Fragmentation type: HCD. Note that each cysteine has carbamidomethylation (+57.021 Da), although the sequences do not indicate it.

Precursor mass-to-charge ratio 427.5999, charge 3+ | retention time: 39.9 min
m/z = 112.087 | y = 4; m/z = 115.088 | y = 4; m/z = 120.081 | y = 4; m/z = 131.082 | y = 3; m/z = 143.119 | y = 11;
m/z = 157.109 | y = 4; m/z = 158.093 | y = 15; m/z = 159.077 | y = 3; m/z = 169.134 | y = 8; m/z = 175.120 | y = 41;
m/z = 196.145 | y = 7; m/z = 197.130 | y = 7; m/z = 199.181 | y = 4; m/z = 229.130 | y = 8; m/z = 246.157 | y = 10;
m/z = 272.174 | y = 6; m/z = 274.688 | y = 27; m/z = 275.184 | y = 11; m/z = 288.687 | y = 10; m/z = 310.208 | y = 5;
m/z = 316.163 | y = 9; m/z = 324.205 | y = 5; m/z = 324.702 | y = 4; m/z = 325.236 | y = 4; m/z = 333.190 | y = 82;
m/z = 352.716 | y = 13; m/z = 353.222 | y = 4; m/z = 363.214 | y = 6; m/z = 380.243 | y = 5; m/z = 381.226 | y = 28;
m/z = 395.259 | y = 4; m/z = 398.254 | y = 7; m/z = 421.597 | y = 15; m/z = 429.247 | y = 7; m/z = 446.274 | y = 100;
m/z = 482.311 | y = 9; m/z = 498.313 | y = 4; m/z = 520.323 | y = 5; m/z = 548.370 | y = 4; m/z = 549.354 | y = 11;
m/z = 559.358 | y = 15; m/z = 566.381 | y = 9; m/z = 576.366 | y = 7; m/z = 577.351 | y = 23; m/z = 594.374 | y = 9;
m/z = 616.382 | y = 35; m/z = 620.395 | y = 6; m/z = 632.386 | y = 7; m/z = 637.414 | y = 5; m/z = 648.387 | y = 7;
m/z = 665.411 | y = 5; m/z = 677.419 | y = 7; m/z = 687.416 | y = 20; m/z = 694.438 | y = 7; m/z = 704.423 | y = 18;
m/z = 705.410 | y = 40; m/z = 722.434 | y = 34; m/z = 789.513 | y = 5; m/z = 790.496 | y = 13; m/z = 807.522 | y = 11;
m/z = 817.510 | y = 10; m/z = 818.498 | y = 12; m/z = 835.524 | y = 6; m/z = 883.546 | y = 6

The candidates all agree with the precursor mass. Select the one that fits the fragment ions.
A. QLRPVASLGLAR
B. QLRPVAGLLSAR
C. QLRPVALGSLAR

Option B. A count of matched b and y ions gives 9 for A, 14 for B and 11 for C.

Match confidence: confident, 99%
Peak annotations:
  175.12 y1
  246.16 y2
  333.19 y3
  446.27 y4
  559.36 y5
  616.38 y6
  687.42 y7
  883.55 y9
  520.32 y10(2+)
  398.25 b3
  594.37 b5
  665.41 b6
  722.43 b7
  835.52 b8
  157.11 y1-H2O
  158.09 y1-NH3
  229.13 y2-NH3
  316.16 y3-NH3
  429.25 y4-NH3
  380.24 b3-H2O
  381.23 b3-NH3
  576.37 b5-H2O
  577.35 b5-NH3
  288.69 b5-H2O(2+)
  648.39 b6-NH3
  324.21 b6-H2O(2+)
  704.42 b7-H2O
  705.41 b7-NH3
  352.72 b7-H2O(2+)
  817.51 b8-H2O
  818.50 b8-NH3
  566.38 a5
  637.41 a6
  694.44 a7
  807.52 a8
  421.60 prec-H2O(3+)
  131.08 internal-SA-CO
  159.08 internal-SA
  169.13 internal-PV-CO
  197.13 internal-PV
  112.09 imm R-NH3